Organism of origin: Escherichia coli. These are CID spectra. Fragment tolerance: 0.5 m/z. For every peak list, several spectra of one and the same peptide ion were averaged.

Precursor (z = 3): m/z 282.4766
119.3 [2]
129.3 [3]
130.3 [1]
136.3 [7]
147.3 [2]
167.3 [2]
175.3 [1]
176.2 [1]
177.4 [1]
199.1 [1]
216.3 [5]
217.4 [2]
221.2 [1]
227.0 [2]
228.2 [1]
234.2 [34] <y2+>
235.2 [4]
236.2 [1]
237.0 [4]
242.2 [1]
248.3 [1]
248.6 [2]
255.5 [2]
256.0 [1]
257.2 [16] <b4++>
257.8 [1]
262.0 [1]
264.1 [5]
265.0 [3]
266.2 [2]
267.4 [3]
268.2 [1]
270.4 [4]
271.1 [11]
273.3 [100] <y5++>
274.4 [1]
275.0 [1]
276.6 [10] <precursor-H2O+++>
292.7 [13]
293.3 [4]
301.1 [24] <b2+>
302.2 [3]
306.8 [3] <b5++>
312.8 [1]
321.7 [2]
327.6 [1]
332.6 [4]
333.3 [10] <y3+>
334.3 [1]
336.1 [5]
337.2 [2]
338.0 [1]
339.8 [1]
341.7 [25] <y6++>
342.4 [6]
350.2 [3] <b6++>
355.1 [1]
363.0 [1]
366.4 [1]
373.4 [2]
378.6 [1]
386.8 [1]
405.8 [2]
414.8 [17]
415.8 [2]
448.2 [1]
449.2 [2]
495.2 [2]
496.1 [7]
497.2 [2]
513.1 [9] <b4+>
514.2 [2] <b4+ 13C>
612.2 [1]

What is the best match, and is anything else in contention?
YHPDVSK (near certain, 99%)

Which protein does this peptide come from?
Curved DNA-binding protein (cbpA, P36659), residues 32 to 38.